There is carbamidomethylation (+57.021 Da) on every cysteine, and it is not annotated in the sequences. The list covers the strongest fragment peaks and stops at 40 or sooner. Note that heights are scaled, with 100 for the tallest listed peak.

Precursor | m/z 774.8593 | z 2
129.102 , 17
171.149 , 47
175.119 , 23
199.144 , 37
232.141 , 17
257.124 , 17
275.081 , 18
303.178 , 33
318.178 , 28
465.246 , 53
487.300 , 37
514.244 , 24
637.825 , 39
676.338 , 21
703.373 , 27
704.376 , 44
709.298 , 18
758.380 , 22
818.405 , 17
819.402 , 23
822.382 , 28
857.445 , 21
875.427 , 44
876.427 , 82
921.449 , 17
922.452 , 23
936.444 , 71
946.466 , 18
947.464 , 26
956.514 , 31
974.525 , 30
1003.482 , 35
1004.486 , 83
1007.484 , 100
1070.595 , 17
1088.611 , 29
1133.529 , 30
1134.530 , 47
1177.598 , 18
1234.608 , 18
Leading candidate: CGGPGLAGDEAVFGGGK, 0.90
PTMs: only the fixed ones
Molecular formula: C65H101N19O23S
Calculated monoisotopic mass: 1547.7038 Da
Precursor error: +0.1 ppm
Intensity explained: 26%
Bonds covered: 6 of 16
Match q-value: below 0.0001
From protein: Urease subunit alpha (ureC, P9WFF1)
Residues whose order the peaks leave open: C1-G3, G5-L6, G8-V12, G14-K17
Assignments:
129.102,y1-H2O
275.081,b3
318.178,y4
465.246,y5
637.825,y14^2
936.444,y10
1007.484,y11
1177.598,y13

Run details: The analysed material came from Mycobacterium tuberculosis H37Rv. Digestion was done with trypsin. The measurements were made on Orbitrap Eclipse.